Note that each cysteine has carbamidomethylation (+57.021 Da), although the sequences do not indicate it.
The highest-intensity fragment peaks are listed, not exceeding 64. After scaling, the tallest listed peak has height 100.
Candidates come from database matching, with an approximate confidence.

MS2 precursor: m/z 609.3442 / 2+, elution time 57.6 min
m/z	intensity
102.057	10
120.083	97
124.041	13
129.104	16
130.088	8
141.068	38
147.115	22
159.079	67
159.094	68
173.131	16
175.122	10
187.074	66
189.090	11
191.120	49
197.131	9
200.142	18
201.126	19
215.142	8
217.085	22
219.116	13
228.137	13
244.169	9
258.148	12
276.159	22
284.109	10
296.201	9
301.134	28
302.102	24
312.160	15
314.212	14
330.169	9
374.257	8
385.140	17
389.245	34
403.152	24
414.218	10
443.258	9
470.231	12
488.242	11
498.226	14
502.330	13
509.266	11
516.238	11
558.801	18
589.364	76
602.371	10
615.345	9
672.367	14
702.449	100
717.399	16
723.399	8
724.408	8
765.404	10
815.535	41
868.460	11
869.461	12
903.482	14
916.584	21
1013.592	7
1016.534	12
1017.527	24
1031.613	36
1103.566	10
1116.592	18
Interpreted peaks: 147.115 is y(1) +K, 276.159 is y(2) +E, 389.245 is y(3) +L, 502.330 is y(4) +I, 589.364 is y(5) +S, 702.449 is y(6) +I, 815.535 is y(7) +L, 916.584 is y(8) +T, 1031.613 is y(9) +D, 187.074 is b(2) +GE, 302.102 is b(3) +D, 403.152 is b(4) +T, 516.238 is b(5) +L, 129.104 is y(1)-H2O, 130.088 is y(1)-NH3, 258.148 is y(2)-H2O, 1013.592 is y(9)-H2O, 385.140 is b(4)-H2O, 498.226 is b(5)-H2O, 159.079 is a(2), 488.242 is a(5), 173.131 is int(IS-CO), 189.090 is int(DT-CO), 197.131 is int(TL-H2O), 201.126 is int(IS), 215.142 is int(TL), 217.085 is int(DT), 296.201 is int(LIS-H2O), 312.160 is int(DTL-H2O), 314.212 is int(LIS), 330.169 is int(DTL), 443.258 is int(DTLI), 102.057 is Imm-E
Candidate: GEDTLISILEK
Match confidence: confident
Modifications: none
Molecular formula: C53H92N12O20
Monoisotopic mass: 1216.6551 Da
Bonds covered: 9 of 10
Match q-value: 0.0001
Measured neutral mass: 1216.674 Da

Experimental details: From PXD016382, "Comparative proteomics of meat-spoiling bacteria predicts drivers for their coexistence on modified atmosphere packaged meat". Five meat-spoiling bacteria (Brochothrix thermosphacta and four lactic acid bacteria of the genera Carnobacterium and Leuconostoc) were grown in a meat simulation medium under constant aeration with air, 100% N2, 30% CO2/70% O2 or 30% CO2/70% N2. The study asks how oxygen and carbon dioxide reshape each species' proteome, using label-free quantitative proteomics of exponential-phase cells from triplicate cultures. The sample: material: bacterial cells; medium: meat simulation medium; time: exponential growth phase. The proteins had been digested by trypsin. The measurements used Q Exactive HF-X as the mass spectrometer and HCD for fragmentation.